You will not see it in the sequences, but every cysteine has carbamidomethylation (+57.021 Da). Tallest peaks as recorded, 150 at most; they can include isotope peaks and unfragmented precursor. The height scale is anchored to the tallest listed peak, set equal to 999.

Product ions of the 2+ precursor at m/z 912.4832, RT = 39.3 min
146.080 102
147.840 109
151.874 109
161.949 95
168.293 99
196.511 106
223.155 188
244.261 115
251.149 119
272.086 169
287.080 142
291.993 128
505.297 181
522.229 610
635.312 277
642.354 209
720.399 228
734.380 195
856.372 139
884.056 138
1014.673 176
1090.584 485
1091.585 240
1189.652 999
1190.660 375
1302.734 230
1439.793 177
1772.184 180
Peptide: [Acetyl]-DNLHIVFTSLHGTSIK (very weak, 35%)
Precursor neutral mass: 1822.952 Da
Explained peaks:
m/z 505.297: y5
m/z 642.354: y6 +H
m/z 1090.584: y10
m/z 1189.652: y11 +V
m/z 1302.734: y12 +I
m/z 1439.793: y13 +H
m/z 720.399: y13²⁺
m/z 272.086: b2 +[Acetyl]-DN
m/z 522.229: b4 +LH
m/z 635.312: b5 +I
m/z 734.380: b6 +V
m/z 223.155: internal-LH-CO
m/z 251.149: internal-LH
m/z 1091.585: y10 M+1
m/z 1190.660: y11 M+1

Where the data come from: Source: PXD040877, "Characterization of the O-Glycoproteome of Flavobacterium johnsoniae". Sampled organism(s): Flavobacterium johnsoniae UW101. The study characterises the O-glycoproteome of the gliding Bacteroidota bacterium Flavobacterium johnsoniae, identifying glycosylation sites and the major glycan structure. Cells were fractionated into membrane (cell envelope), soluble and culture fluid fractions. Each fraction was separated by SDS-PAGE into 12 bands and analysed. Recorded for this sample: strain: UW101; extract: SDS-PAGE gel bands, trypsin digest. Cleaved with trypsin. Measured on Orbitrap Fusion Lumos.